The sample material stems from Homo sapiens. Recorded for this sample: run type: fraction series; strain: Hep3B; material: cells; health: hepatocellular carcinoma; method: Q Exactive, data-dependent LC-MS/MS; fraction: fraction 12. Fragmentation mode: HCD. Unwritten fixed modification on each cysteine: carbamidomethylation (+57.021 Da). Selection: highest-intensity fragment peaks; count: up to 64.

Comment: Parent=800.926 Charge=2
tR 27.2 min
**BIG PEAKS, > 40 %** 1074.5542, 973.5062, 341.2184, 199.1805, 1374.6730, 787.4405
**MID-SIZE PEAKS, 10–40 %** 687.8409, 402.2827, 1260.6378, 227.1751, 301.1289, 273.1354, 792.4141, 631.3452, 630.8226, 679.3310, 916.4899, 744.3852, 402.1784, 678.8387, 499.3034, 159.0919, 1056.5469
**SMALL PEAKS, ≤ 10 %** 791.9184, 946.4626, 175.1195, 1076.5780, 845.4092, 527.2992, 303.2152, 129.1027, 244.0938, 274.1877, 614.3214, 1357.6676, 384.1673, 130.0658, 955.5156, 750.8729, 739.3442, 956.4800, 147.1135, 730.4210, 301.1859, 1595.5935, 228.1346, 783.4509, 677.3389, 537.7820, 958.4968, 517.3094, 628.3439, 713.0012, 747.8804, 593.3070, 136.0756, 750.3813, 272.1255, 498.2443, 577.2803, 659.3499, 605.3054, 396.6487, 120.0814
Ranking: {"LINWTGEGVNDVRK": "99%"}
Molecular formula: C70H113N21O22; Monoisotopic mass: 1599.8369 Da; Intensity explained: 90%; Cleavages seen: 13 of 13; Protein: Drebrin-like protein (DBNL, Q9UJU6); Taxon: Homo sapiens; Observed mass: 1599.837 Da
Annotated peaks: 1074.5542 -> y10+, 973.5062 -> y9+, 341.2184 -> b3+, 199.1805 -> a2+, 1374.6730 -> y12+, 787.4405 -> y7+, 687.8409 -> y12++, 402.2827 -> y3+, 1260.6378 -> y11+, 227.1751 -> b2+, 301.1289 -> int(NW), 273.1354 -> int(NW-CO), 792.4141 -> parent-NH3++, 631.3452 -> y5+, 630.8226 -> y11++, 679.3310 -> y12-NH3++, 916.4899 -> y8+, 744.3852 -> y13++, 402.1784 -> int(NWT), 678.8387 -> y12-H2O++, 499.3034 -> y4-H2O+, 159.0919 -> imm W, 1056.5469 -> y10-H2O+, 791.9184 -> parent-H2O++, 527.2992 -> b4+, 303.2152 -> y2+, 129.1027 -> y1-H2O+, 244.0938 -> int(GEG), 614.3214 -> y5-NH3+, 1357.6676 -> y12-NH3+, 384.1673 -> int(NWT-H2O), 956.4800 -> y9-NH3+, 147.1135 -> y1+, 730.4210 -> y6+, 228.1346 -> int(IN), 537.7820 -> y10++, 517.3094 -> y4+, 628.3439 -> b5+